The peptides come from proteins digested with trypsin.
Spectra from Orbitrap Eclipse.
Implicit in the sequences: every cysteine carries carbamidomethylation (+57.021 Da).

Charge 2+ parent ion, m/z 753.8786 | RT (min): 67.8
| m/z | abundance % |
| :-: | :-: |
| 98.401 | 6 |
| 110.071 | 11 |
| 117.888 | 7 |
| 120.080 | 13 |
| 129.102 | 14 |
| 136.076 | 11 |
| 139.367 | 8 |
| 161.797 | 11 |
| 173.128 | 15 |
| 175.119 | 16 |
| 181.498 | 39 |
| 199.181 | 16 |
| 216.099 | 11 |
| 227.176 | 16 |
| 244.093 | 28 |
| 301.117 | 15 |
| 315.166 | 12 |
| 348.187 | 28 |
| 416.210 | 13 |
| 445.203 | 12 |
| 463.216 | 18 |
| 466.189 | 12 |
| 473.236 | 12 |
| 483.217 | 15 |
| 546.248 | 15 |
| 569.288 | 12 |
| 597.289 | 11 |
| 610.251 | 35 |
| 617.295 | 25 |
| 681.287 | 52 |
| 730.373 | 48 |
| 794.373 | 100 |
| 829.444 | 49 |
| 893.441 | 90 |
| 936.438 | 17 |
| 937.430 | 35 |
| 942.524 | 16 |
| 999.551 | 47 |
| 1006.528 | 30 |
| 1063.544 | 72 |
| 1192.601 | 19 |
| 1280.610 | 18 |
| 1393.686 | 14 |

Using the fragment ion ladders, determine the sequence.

The 2+ precursor ion, m/z 753.8786, has neutral mass 1505.743 Da.

y-ion ladder, read starting at the C-terminus, from H2O plus a proton (19.018):
y ion 348.187: +329.169 = residues not identified by this step
y ion 463.216: +115.029 = D
y ion 610.251: +147.035 = M(+15.99)
y ion 681.287: +71.036 = A
y ion 794.373: +113.086 = L/I
y ion 893.441: +99.068 = V
y ion 1006.528: +113.087 = L/I
y ion 1063.544: +57.016 = G
y ion 1192.601: +129.057 = E
y ion 1393.686: +201.085 = a gap consistent with N + S
How far from the last y ion to MH+? 113.06 = L/I

Combined: L[gap 201.085]EGLVLAM(+15.99)D[gap 329.169]. These steps give only the mass of each gap. Leu and Ile weigh the same, so both are written L.

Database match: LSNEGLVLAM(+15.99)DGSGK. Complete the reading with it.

SN accounts for the 201.085 gap (calc. 201.075).
GSGK accounts for the 329.169 gap (calc. 329.170).
Whole peptide: calculated 1505.740 Da, measured 1505.743.

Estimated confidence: secure
Ions assigned:
y4: 348.187
y5: 463.216
y6: 610.251
y7: 681.287
y8: 794.373
y9: 893.441
y10: 1006.528
y11: 1063.544
y12: 1192.601
y14: 1393.686
b3: 315.166
y1-H2O: 129.102
y5-H2O: 445.203
y8-CH4SO: 730.373
y9-CH4SO: 829.444
y10-CH4SO: 942.524
y11-CH4SO: 999.551
b5-H2O: 483.217
b6-NH3: 597.289
a2: 173.128
int. NE-CO: 216.099
int. NE: 244.093
int. NEG: 301.117